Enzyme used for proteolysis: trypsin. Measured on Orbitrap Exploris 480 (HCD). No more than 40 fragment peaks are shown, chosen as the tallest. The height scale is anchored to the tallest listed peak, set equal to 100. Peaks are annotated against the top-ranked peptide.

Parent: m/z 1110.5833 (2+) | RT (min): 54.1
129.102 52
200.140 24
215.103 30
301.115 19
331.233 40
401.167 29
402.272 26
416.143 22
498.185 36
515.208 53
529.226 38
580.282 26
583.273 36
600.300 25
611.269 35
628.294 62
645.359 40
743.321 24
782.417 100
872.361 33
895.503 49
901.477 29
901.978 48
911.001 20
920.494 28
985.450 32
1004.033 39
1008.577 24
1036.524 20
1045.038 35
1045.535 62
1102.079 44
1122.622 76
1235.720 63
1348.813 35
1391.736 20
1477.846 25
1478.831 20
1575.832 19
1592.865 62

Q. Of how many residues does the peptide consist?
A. The peptide has 20 residues.

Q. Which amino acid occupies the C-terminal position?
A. That is leucine or isoleucine (L/I).

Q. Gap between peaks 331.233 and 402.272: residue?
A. Observed difference: 71.039. Matching residue: alanine (A). Residue mass: 71.037.

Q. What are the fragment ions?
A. 331.233 = y3, 402.272 = y4, 645.359 = y6, 782.417 = y7, 895.503 = y8, 1008.577 = y9, 1122.622 = y10, 1235.720 = y11, 1348.813 = y12, 1477.846 = y13, 1592.865 = y14, 215.103 = b2, 401.167 = b4, 515.208 = b5, 628.294 = b6, 743.321 = b7, 872.361 = b8, 985.450 = b9, 1575.832 = b14, 1045.038 = b19 2+, 901.477 = y16-H2O 2+, 901.978 = y16-NH3 2+, 498.185 = b5-NH3, 611.269 = b6-NH3, 1036.524 = b19-NH3 2+, 600.300 = a6, 1102.079 = p-NH3 2+, 200.140 = int. AK, 301.115 = int. ADN, 416.143 = int. DADN, 1045.535 = b19 2+ 13C

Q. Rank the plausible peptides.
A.
  VDADNIDELINLLHNEAKAI, probability 0.99

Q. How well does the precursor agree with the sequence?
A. theoretical_mz=1110.5790; error=+3.9 ppm.

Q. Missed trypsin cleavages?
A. 1 missed: after K18.

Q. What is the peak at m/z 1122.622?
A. m/z 1122.622 is identified as y10, representing the last 10 residues (NLLHNEAKAI), charge 1+.